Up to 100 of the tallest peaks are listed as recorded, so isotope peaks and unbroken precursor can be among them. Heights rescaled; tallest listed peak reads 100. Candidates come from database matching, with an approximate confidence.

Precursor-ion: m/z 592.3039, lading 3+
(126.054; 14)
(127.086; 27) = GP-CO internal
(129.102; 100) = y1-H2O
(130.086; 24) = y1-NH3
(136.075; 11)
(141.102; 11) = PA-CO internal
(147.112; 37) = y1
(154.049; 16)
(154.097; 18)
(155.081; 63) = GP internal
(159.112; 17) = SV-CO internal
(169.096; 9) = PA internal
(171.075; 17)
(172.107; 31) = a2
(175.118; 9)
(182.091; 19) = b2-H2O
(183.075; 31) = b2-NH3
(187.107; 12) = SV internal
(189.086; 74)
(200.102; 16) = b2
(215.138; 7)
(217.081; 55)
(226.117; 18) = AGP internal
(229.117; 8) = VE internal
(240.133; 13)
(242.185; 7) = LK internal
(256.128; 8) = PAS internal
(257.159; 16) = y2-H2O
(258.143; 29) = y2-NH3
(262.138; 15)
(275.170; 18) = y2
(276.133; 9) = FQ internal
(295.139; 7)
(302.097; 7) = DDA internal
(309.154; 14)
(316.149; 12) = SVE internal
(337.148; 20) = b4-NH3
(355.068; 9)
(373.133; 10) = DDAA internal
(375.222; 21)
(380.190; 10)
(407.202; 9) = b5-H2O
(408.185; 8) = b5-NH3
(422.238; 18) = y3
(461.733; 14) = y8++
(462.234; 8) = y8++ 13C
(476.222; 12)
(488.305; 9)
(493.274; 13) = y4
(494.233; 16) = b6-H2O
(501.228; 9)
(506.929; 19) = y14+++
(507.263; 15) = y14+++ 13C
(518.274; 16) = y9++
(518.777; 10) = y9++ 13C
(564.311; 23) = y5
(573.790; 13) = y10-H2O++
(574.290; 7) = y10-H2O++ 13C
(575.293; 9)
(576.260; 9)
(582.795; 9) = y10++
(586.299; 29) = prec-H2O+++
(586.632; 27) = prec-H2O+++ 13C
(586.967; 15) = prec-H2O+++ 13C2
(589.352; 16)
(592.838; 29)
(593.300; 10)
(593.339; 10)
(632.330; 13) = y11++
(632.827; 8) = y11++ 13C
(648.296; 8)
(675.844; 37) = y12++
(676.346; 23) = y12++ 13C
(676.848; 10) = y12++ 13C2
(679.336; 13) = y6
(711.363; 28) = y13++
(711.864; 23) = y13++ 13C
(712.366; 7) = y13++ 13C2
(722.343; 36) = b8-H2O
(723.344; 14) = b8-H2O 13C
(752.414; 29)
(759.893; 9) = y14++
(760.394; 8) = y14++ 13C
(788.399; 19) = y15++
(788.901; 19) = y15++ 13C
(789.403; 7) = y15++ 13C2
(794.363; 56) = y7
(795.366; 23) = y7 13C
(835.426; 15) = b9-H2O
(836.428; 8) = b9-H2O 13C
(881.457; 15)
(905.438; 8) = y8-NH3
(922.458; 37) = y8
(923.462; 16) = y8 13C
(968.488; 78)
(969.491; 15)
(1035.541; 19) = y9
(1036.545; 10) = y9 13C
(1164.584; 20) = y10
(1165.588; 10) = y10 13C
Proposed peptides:
1) QAGPASVELKDDAAFQK, 99%
Chemical formula: C77H123N21O27; Monoisotopic mass: 1773.8897 Da; Precursor mass error: +0.1 ppm; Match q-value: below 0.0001; Species: Sparus aurata; Observed mass: 1773.890 Da
Likely interfering peptide: SESEYTILDK [z=2] - b2 217.081, y2 262.138, y3 375.222, y4 488.305, y5 589.352, y6 752.414, y7 881.457, y8 968.488

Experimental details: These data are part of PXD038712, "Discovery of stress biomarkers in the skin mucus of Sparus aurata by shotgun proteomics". Sample organism: Sparus aurata. Sample conditions: material: skin mucus; treatment: hypoxia. Digested with trypsin. Instrument: Q Exactive.